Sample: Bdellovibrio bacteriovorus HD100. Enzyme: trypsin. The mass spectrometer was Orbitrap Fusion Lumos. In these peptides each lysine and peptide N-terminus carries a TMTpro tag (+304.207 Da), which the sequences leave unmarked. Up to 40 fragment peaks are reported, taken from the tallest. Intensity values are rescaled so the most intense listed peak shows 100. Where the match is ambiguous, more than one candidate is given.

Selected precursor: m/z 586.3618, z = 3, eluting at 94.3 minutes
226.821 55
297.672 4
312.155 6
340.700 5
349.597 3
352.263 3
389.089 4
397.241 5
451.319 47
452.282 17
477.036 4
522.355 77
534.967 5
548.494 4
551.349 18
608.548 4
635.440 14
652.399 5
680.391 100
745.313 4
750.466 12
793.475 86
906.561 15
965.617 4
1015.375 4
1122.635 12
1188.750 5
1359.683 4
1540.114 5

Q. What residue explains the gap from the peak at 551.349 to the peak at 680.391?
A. They sit 129.042 apart, and that matches glutamate (E) (residue mass 129.043).

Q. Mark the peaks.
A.
* 451.319 = y1 +K
* 522.355 = y2 +A
* 635.440 = y3 +L
* 750.466 = y4 +D
* 452.282 = b1 +F
* 551.349 = b2 +V
* 680.391 = b3 +E
* 793.475 = b4 +L
* 906.561 = b5 +L
* 1122.635 = b7 +TD
* 652.399 = a3

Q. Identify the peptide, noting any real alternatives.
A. FVELLTDLAK 0.99